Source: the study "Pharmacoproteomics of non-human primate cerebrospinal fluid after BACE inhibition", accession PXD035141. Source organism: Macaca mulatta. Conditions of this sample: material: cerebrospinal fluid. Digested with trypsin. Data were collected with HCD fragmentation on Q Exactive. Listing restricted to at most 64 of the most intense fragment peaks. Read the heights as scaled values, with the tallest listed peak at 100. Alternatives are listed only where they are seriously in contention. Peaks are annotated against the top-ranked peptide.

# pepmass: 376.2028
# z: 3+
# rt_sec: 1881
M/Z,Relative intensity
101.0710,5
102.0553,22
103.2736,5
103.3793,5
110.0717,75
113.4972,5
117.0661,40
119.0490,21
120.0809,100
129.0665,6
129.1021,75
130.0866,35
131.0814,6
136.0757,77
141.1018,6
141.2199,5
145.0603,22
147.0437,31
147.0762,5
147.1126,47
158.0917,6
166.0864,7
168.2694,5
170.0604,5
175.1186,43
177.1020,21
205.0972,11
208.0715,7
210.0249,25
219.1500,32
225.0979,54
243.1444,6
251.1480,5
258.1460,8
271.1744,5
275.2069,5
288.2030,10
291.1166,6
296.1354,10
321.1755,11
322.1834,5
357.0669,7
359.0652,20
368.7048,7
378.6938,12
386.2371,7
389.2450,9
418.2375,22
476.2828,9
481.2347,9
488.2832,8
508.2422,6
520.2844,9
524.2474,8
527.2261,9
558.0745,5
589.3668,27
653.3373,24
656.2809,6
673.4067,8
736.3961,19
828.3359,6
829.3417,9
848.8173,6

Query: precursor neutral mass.
Result 1125.587 Da; calc: (m/z − 1.00728) × 3.

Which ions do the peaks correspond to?
120.0809 (immonium F), 129.1021 (y1-H2O), 147.1126 (y1), 117.0661 (a2), 130.0866 (y1-NH3), 589.3668 (y5), 145.0603 (b2), 418.2375 (y7++), 736.3961 (y6), 476.2828 (y4), 520.2844 (y9++), 389.2450 (y3), 488.2832 (y9-CH4SO++), 386.2371 (y7-CH4SO++), 368.7048 (y6++), 275.2069 (y2)

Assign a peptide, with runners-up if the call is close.
- SGFVM[Oxidation]LSNKK | 99%